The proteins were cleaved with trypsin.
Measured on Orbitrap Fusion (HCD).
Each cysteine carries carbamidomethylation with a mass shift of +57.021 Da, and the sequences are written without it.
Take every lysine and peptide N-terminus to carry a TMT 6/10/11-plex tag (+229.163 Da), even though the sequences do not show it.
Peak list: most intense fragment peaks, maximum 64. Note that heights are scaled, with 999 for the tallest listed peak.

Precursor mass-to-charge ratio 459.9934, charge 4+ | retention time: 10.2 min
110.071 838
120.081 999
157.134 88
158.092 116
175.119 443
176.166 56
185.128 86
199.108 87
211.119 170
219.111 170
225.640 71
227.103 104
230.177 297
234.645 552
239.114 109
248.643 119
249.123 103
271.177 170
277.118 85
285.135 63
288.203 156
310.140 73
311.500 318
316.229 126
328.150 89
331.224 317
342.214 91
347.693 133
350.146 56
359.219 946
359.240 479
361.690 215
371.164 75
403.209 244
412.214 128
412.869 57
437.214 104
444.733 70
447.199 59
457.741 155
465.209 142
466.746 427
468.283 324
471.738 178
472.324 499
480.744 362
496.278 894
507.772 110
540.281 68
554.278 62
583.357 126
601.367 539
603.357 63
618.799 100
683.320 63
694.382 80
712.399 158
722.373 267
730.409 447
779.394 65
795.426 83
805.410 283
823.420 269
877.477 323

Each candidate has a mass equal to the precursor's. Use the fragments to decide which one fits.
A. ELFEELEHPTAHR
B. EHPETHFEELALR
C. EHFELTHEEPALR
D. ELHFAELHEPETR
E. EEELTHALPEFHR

Best fit: B

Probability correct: 99%
Ions assigned: 110.071 -> imm(H) | 120.081 -> imm(F) | 157.134 -> int LA-CO | 158.092 -> y1-NH3+ | 175.119 -> y1+ | 185.128 -> int LA | 199.108 -> int PE-CO | 211.119 -> int TH-CO | 227.103 -> int PE | 239.114 -> int TH | 248.643 -> b2++ | 249.123 -> int FE-CO | 271.177 -> y2-NH3+ | 277.118 -> int FE | 285.135 -> int HF | 288.203 -> y2+ | 310.140 -> int PET-H2O | 328.150 -> int PET | 331.224 -> a1+ | 342.214 -> y3-NH3+ | 359.219 -> b1+ | 359.240 -> y3+ | 361.690 -> b4++ | 403.209 -> b5-H2O++ | 412.214 -> b5++ | 412.869 -> b8+++ | 465.209 -> int HPET | 468.283 -> a2+ | 471.738 -> b6-H2O++ | 472.324 -> y4+ | 480.744 -> b6++ | 496.278 -> b2+ | 507.772 -> y8++ | 554.278 -> b7++ | 583.357 -> y5-H2O+ | 601.367 -> y5+ | 618.799 -> b8++ | 683.320 -> b9++ | 712.399 -> y6-H2O+ | 722.373 -> b4+ | 730.409 -> y6+ | 795.426 -> a5+ | 805.410 -> b5-H2O+ | 823.420 -> b5+ | 877.477 -> y7+